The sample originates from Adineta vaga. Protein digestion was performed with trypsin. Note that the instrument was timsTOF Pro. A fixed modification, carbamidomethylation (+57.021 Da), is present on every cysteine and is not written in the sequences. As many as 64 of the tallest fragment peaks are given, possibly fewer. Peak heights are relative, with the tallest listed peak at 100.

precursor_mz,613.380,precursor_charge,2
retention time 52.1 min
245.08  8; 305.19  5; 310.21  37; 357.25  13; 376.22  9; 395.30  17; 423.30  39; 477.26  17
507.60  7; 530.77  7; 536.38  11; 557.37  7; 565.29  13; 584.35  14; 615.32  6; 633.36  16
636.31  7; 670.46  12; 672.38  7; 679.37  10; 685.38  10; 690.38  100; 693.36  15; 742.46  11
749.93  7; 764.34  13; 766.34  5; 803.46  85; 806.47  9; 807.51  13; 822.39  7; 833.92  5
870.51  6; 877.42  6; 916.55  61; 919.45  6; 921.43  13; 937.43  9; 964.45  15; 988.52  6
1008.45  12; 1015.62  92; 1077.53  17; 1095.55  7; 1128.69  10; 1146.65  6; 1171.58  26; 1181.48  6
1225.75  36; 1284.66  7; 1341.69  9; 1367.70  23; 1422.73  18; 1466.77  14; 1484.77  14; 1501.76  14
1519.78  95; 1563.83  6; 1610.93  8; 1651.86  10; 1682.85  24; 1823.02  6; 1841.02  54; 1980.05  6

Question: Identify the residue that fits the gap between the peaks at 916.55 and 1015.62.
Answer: Taking the difference yields 99.07, in agreement with valine (V), residue mass 99.07.

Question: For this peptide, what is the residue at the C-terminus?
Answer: It is lysine (K).

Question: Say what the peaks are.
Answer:
mz,ion
310.21,b3
376.22,y4
395.30,a4
423.30,b4
477.26,y5
536.38,b5
633.36,y7
690.38,y8
803.46,y9
916.55,y10
1015.62,y11
1128.69,y12
1225.75,prec

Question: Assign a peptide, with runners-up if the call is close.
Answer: PIVIIGGVTATGK
Conf.: very high